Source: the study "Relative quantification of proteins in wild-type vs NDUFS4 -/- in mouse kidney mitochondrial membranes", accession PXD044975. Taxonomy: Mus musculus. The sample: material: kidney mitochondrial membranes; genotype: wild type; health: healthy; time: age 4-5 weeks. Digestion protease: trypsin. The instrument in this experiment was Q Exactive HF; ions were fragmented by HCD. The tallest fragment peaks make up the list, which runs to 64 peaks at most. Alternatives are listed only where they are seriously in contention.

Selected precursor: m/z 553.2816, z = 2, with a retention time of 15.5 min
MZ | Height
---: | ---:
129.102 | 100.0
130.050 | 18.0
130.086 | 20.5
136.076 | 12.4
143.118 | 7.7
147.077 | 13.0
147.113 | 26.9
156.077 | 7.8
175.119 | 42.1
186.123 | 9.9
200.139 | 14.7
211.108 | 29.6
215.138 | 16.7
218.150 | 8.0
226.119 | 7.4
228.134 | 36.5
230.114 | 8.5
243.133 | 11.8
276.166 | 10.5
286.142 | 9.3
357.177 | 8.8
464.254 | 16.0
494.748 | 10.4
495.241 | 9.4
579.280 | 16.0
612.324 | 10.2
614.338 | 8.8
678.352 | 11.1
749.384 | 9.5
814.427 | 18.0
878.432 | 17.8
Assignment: VQEAVDAM[+15.9949]VK
Estimated confidence: firm
Modified residues: oxidation on M8
Molecular formula: C46H80N12O17S
Matched intensity: 61%
Protein: Protein FAM136A (Fam136a, Q9CR98)
Location: 9-18
Protein's organism: Mus musculus
Residues whose order the peaks leave open: V1-Q2, A7-V9
What each peak is: y_1-H2O+ = 129.102; y_1-NH3+ = 130.086; y_1+ = 147.113; a_2+ = 200.139; b_2-NH3+ = 211.108; b_2+ = 228.134; AVD internal = 286.142; b_3+ = 357.177; y_4+ = 464.254; y_5+ = 579.280; y_6+ = 678.352; y_7+ = 749.384; y_8-CH4SO+ = 814.427; y_8+ = 878.432